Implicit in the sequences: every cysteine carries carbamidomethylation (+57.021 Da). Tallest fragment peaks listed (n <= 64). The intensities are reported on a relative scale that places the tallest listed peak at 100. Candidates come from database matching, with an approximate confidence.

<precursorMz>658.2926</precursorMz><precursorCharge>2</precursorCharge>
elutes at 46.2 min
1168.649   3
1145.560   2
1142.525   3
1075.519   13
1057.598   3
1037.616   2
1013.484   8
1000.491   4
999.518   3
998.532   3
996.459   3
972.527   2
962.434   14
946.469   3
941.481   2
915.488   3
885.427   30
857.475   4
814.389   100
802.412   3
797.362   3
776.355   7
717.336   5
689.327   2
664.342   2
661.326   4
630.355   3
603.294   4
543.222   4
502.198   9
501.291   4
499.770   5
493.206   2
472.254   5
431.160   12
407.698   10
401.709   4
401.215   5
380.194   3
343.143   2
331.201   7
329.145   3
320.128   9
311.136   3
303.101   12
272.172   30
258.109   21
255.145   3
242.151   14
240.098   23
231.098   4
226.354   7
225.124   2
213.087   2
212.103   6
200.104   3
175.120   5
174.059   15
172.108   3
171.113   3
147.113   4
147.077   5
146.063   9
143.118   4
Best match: (+42.01)-MEQAPNMAEPR - very high, 99%
Modified residues: acetylation on the N-terminus | Formula: C53H86N16O19S2 | Theoretical neutral mass: 1314.5697 Da | Mass error: +0.8 ppm | Intensity explained: 68% | From protein: Cingulin (CGN, Q9P2M7) | Protein's organism: Homo sapiens | Stretches of unproven order: none
Marked peaks:
1168.649   3 ?
1145.560   2 ?
1142.525   3 y10
1075.519   13 ?
1057.598   3 ?
1037.616   2 ?
1013.484   8 y9
1000.491   4 ?
999.518   3 ?
998.532   3 ?
996.459   3 y9-NH3
972.527   2 ?
962.434   14 ?
946.469   3 ?
941.481   2 ?
915.488   3 ?
885.427   30 y8
857.475   4 ?
814.389   100 y7
802.412   3 ?
797.362   3 y7-NH3
776.355   7 ?
717.336   5 y6
689.327   2 ?
664.342   2 ?
661.326   4 ?
630.355   3 ?
603.294   4 y5
543.222   4 internal-PNMAE
502.198   9 b4
501.291   4 ?
499.770   5 ?
493.206   2 ?
472.254   5 y4
431.160   12 b3
407.698   10 y7²⁺
401.709   4 ?
401.215   5 y3
380.194   3 ?
343.143   2 internal-PNM
331.201   7 ?
329.145   3 internal-EQA
320.128   9 ?
311.136   3 internal-EQA-H2O
303.101   12 b2
272.172   30 y2
258.109   21 internal-EQ
255.145   3 y2-NH3
242.151   14 ?
240.098   23 internal-EQ-H2O
231.098   4 ?
226.354   7 ?
225.124   2 ?
213.087   2 ?
212.103   6 internal-PN
200.104   3 internal-QA
175.120   5 y1
174.059   15 b1
172.108   3 internal-QA-CO
171.113   3 ?
147.113   4 ?
147.077   5 ?
146.063   9 a1
143.118   4 ?

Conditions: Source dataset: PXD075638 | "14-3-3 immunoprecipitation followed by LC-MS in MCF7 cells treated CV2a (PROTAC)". The sample was sourced from Homo sapiens. The study tests whether a molecular glue-based PROTAC (CV2a), linking a 14-3-3/ERα stabilizer to a VHL ligand, stabilizes the 14-3-3/ERα complex in cells. MCF7 cells were treated with vehicle (DMSO) or 10 µM CV2a for 6 or 24 h, and endogenous 14-3-3 was immunoprecipitated and its interactors were profiled by label-free LC-MS/MS. The sample was digested using trypsin. Instrument used: Orbitrap Exploris 480. Fragmentation used: HCD.